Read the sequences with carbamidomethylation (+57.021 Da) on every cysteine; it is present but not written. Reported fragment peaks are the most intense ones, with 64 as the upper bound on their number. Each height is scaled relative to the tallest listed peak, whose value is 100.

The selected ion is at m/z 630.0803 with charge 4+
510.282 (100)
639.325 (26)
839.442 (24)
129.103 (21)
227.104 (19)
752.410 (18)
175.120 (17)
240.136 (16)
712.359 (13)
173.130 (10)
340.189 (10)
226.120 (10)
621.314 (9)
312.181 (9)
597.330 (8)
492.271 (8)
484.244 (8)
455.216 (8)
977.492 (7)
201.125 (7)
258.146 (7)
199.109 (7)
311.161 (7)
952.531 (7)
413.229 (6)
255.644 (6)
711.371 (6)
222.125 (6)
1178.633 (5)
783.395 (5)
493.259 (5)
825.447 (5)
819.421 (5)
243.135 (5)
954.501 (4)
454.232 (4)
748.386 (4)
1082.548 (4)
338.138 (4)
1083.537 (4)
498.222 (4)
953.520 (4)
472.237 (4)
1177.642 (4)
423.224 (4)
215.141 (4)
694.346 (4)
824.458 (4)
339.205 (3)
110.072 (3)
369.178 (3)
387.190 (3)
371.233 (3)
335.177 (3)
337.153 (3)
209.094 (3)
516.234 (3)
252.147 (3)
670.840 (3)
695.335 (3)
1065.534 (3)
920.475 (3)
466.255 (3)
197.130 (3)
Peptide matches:
#1 KEPEIN[Deamidated]IEEKEPQISIEPTHR - 0.98
Modifications: deamidation on N6 | Intensity explained: 79% | Cleavages seen: 15 of 20 | Protein match: Protocadherin-20 (PCDH20, Q8N6Y1) | Residues: 859-879 | Residues whose order the peaks leave open: K1-E2, P3-E4, K10-E11, P12-Q13
Marked peaks:
175.12: y1+
312.18: y2+
413.23: y3+
510.28: y4+
255.64: y4++
639.33: y5+
752.41: y6+
839.44: y7+
952.53: y8+
1177.64: y10+
258.15: b2+
484.24: b4+
597.33: b5+
712.36: b6+
825.45: b7+
1083.54: b9+
670.84: b11++
783.40: b13++
492.27: y4-H2O+
493.26: y4-NH3+
621.31: y5-H2O+
311.16: y5-H2O++
240.14: b2-H2O+
694.35: b6-H2O+
695.34: b6-NH3+
173.13: int IS-CO
199.11: int PT
201.13: int IS
209.09: int EP-H2O
215.14: int EI-CO
226.12: int PQ
227.10: int EP
243.14: int EI
339.21: int PQI
340.19: int PEI
369.18: int EEK-H2O
387.19: int EEK
455.22: int PEIN[Deamidated]
516.23: int EEKE
110.07: immonium H

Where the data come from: Derived from Homo sapiens. Proteolytic enzyme: trypsin. How were the ions fragmented? By HCD.